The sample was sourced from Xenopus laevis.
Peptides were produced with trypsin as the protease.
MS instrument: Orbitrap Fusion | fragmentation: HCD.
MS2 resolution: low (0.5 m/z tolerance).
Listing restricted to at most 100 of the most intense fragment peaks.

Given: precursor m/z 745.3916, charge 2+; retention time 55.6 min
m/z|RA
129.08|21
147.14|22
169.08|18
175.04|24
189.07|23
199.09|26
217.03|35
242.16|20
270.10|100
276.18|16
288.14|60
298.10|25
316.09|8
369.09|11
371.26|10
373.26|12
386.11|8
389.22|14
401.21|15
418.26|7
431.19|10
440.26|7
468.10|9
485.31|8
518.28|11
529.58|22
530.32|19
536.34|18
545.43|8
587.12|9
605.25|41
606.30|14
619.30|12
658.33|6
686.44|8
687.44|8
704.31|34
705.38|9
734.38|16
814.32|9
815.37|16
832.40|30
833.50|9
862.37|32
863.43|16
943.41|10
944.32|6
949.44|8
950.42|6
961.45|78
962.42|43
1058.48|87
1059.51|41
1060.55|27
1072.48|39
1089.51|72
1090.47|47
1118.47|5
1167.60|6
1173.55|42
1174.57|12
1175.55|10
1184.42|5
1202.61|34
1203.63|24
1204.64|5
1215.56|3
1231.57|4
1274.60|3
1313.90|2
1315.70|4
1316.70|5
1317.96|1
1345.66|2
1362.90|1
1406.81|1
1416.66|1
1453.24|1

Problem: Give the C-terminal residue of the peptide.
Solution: Lysine, symbol K.

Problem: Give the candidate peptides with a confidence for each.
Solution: SSLLQEQVSELEK [confident]

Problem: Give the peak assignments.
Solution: {"270.10": "b3-H2O", "961.45": "y8", "1089.51": "y9", "288.14": "b3", "1090.47": "y9 M+1", "962.42": "y8 M+1", "605.25": "y5", "1072.48": "y9-NH3", "704.31": "y6", "1202.61": "y10", "832.40": "y7", "1203.63": "y10 M+1", "175.04": "b2", "147.14": "y1 or a2", "129.08": "y1-H2O", "536.34": "y9-H2O^2", "276.18": "y2", "815.37": "y7-NH3", "401.21": "b4", "389.22": "y3", "606.30": "y5 M+1", "373.26": "a4", "518.28": "y4", "943.41": "y8-H2O", "371.26": "y3-H2O", "833.50": "y7 M+1", "814.32": "y7-H2O", "705.38": "y6 M+1", "686.44": "y6-H2O", "545.43": "y9^2", "944.32": "y8-H2O M+1", "658.33": "b6", "1315.70": "y11"}

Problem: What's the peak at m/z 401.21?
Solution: m/z 401.21 is assigned as b4, that is, the first 4 residues (SSLL), charge 1+.